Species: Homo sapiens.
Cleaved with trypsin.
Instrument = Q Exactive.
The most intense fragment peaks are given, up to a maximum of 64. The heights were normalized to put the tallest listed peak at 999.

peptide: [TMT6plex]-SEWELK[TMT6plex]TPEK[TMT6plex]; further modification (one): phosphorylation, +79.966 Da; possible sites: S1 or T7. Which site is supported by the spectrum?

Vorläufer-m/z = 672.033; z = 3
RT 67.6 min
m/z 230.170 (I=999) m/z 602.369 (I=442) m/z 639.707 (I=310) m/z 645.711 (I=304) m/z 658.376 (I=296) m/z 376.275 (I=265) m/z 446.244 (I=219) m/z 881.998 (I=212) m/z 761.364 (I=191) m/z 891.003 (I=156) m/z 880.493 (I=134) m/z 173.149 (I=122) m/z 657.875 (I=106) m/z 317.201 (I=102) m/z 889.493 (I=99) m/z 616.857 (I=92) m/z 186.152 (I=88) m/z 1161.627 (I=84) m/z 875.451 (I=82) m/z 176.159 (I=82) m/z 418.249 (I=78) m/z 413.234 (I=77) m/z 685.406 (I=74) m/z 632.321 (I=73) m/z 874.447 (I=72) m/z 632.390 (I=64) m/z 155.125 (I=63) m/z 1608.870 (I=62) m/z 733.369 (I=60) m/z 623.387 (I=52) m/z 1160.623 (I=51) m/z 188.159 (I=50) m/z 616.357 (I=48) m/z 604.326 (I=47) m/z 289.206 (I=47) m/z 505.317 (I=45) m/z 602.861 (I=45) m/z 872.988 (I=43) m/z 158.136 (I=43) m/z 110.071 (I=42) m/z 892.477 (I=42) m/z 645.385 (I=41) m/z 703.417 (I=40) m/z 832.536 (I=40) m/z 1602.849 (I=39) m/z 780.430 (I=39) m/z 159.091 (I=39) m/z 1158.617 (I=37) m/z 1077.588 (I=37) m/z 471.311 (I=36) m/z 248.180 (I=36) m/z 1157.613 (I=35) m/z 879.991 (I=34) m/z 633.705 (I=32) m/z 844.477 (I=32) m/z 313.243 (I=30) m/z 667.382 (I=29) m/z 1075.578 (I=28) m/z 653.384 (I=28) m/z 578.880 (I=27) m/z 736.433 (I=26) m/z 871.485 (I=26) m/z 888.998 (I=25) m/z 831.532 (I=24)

The modification is on T7: [TMT6plex]-SEWELK[TMT6plex]T[Phospho]PEK[TMT6plex]. Modification at T7 explains b1 at 317.201, b2 at 446.244 and b4 at 761.364; modification at S1 does not.

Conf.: confident, 99%
Peak annotations: imm W (159.091), intact tag (230.170), a1 (289.206), b1 (317.201), y1 (376.275), a2 (418.249), b2 (446.244), y2 (505.317), y3 (602.369), a3 (604.326), b6²⁺ (616.357), b3 (632.321), b7-H3PO4²⁺ (657.875), y4-H3PO4 (685.406), a4 (733.369), b4 (761.364), b5 (874.447)